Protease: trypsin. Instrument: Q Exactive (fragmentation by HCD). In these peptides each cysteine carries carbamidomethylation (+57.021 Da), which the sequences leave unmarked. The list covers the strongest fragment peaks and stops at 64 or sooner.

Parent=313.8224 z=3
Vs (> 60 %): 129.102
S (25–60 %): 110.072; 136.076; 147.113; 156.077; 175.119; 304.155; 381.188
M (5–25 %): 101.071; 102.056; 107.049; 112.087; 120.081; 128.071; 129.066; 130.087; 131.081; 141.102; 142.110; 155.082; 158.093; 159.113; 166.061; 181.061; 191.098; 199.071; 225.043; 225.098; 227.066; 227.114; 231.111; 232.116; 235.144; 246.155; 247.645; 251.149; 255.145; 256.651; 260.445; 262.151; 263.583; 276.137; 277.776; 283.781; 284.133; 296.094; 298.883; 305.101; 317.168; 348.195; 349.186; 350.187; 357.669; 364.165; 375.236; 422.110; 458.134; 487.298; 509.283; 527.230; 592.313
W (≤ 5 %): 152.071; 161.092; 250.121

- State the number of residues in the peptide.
  9 residues long.

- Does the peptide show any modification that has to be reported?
  No.

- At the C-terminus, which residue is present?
  Histidine, written H.

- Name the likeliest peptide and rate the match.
  EDSVKPGAH
Est. probability: 99%

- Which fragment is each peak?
  102.06 (a1), 110.07 (H immonium), 156.08 (y1), 191.10 (y4 2+), 227.07 (b2-H2O), 227.11 (y2), 255.15 (y5 2+), 284.13 (y3), 348.20 (y7 2+), 381.19 (y4), 509.28 (y5)

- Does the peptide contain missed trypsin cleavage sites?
  Missed sites: 0.

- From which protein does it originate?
  Heterogeneous nuclear ribonucleoprotein A3 (HNRNPA3, P51991), residues 114 to 122.

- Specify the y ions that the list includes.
  y1, y2, y3, y4, y5 and y7.

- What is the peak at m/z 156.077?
  The ion y1 accounts for m/z 156.077: the last residue (H), charge 1+.